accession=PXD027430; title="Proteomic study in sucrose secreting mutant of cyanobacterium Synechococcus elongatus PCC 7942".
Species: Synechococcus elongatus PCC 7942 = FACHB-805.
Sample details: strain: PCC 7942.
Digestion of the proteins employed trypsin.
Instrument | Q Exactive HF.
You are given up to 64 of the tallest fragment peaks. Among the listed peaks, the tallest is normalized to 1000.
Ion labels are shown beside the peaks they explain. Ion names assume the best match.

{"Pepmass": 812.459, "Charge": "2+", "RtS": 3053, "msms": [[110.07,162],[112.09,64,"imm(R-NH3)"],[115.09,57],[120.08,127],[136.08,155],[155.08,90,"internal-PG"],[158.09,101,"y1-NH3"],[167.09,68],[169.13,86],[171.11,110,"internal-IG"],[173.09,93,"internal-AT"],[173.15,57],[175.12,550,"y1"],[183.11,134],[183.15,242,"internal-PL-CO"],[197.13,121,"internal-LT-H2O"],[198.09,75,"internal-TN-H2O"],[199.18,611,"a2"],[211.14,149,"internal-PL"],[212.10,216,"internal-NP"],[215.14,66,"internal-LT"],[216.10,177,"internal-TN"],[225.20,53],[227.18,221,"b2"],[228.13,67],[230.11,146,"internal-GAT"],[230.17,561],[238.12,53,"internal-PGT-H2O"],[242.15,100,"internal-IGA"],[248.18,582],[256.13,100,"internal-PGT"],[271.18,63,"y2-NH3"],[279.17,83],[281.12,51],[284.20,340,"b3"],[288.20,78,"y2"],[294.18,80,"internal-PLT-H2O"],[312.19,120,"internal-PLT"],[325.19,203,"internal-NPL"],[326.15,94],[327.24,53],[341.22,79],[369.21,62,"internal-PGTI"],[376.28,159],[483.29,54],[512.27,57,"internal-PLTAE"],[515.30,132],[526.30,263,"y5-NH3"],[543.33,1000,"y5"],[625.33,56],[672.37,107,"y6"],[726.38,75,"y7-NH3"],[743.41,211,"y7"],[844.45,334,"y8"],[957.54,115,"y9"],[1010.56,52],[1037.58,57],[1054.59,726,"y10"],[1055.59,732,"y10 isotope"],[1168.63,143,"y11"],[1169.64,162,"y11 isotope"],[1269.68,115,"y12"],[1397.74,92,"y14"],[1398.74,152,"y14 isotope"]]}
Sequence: LIGATNPLTAEPGTIR
Est. probability: 99%
Elemental formula: C71H122N20O23 | Matched intensity: 74% | Protein match: Nucleoside diphosphate kinase (ndk, P50590) | Position in protein: 87-102